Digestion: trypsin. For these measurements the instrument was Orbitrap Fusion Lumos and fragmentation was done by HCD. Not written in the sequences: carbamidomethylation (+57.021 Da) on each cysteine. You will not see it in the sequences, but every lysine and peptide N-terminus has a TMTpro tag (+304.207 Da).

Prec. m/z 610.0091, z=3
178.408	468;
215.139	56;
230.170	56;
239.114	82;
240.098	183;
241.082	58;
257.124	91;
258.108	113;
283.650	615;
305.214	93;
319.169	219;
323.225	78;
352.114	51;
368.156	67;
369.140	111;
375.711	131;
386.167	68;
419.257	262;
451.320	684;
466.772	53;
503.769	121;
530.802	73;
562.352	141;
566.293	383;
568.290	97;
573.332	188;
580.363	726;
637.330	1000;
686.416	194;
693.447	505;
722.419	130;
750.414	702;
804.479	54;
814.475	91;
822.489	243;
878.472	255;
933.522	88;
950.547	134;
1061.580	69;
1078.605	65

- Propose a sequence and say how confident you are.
  NM[Oxidation]AIQQELEK
How sure: secure, 99%
Runners-up: none

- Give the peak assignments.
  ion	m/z
internal-QE-18	240.098
internal-QQ	257.124
internal-QE	258.108
cleaved tag	305.214
internal-QQE-18	368.156
internal-QQE	386.167
b1	419.257
y1	451.320
y5-18^2	466.772
y6-18^2	530.802
y2-18	562.352
b2	566.293
b3-64	573.332
y2	580.363
b3	637.330
b4-64	686.416
y3	693.447
a4	722.419
b4	750.414
y4-18	804.479
b5-64	814.475
y4	822.489
b5	878.472
y5-17	933.522
y5	950.547
y6-17	1061.580
y6	1078.605

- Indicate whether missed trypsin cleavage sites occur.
  No.